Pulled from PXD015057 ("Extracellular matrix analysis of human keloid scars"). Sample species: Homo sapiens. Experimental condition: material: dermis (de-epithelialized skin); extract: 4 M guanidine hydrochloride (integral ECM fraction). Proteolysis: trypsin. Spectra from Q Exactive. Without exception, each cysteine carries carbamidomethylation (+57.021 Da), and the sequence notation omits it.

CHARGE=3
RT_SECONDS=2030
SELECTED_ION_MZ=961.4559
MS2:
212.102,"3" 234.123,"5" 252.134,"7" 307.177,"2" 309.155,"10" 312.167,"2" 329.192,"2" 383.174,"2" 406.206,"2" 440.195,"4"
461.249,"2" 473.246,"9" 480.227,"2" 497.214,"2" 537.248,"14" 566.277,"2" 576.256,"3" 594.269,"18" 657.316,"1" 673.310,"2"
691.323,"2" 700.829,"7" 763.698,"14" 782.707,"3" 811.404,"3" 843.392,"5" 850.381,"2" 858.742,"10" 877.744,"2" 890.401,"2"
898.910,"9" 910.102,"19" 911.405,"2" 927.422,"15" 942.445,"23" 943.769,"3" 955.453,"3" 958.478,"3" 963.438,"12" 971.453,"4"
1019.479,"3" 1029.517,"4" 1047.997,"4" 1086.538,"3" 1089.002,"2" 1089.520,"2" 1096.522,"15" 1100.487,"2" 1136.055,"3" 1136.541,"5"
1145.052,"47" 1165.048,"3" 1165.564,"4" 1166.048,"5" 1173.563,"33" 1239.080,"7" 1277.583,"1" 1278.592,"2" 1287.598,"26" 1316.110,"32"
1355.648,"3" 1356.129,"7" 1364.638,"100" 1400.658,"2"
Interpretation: GPPGPMGPPGLAGPP(ox)GESGREGAP(ox)GAEGSPGR
Match confidence: 0.70
Runners-up: -
Neutral mass: 2881.346 Da
Annotation:
* 1364.638 = y30++
* 1145.052 = y25++
* 1173.563 = y26++
* 1316.110 = y29++
* 1287.598 = y28++
* 942.445 = y31+++
* 594.269 = b7
* 927.422 = y20++
* 1096.522 = y24++
* 537.248 = b6
* 309.155 = b4
* 898.910 = y19++
* 473.246 = y5
* 1356.129 = y30-NH3++
* 252.134 = b3
* 1239.080 = y27++
* 700.829 = y15++
* 1136.541 = y25-NH3++
* 843.392 = y9
* 234.123 = b3-H2O
* 1047.997 = y23++
* 971.453 = y11
* 1029.517 = b12
* 440.195 = int PGPMG
* 958.478 = b11
* 1355.648 = y30-H2O++
* 1086.538 = b13
* 955.453 = parent-H2O+++
* 1165.048 = y26-NH3++
* 576.256 = b7-H2O
* 1019.479 = y22++
* 691.323 = b8
* 850.381 = y18++
* 673.310 = b8-H2O
* 406.206 = b5
* 566.277 = a7
* 312.167 = y3-NH3
* 329.192 = y3
* 1278.592 = y28-H2O++
* 1400.658 = y15
* 480.227 = int PPGPM
* 1100.487 = y12
* 890.401 = y19-NH3++
* 383.174 = int PGPM
* 877.744 = y29+++
* 1277.583 = b29++
* 657.316 = y14++